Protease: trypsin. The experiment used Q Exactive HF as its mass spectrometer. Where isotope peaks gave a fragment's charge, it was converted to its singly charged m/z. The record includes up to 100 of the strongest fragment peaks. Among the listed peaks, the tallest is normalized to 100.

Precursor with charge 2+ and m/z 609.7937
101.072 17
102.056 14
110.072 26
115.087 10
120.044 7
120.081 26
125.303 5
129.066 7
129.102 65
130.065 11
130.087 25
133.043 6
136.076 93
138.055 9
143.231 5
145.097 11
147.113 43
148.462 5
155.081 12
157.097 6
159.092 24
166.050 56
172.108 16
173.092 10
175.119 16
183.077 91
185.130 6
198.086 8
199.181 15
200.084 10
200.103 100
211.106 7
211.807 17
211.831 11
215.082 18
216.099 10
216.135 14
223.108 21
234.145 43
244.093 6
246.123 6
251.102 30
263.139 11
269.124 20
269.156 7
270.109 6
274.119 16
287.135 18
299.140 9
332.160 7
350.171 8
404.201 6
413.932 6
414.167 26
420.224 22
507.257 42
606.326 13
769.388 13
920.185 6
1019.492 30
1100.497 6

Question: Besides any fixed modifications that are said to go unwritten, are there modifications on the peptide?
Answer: None.

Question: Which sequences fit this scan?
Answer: AQSYYVSWSK
Match probability: 0.99
Runners-up: none

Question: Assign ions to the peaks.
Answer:
- y1+ +K, 147.113
- y2+ +S, 234.145
- y3+ +W, 420.224
- y4+ +S, 507.257
- y5+ +V, 606.326
- y6+ +Y, 769.388
- y8+ +SY, 1019.492
- b2+ +AQ, 200.103
- b3+ +S, 287.135
- y1-H2O+, 129.102
- y1-NH3+, 130.087
- y2-H2O+, 216.135
- b2-NH3+, 183.077
- b3-H2O+, 269.124
- b3-NH3+, 270.109
- a2+, 172.108
- QS-H2O internal, 198.086
- QS internal, 216.099
- SY-CO internal, 223.108
- SW-CO internal, 246.123
- SY internal, 251.102
- YV internal, 263.139
- SW internal, 274.119
- YVS-H2O internal, 332.160
- YVS internal, 350.171
- SYY internal, 414.167
- immonium Q, 101.072
- immonium Y, 136.076
- immonium W, 159.092

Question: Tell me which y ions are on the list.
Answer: y1, y2, y3, y4, y5, y6 and y8.

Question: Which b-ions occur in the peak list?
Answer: b2 and b3.

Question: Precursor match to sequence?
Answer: The error is +1.0 ppm, given a calculated m/z of 609.7931.

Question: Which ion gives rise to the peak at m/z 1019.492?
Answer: m/z 1019.492 represents y8+, namely the last 8 residues (SYYVSWSK), charge 1+.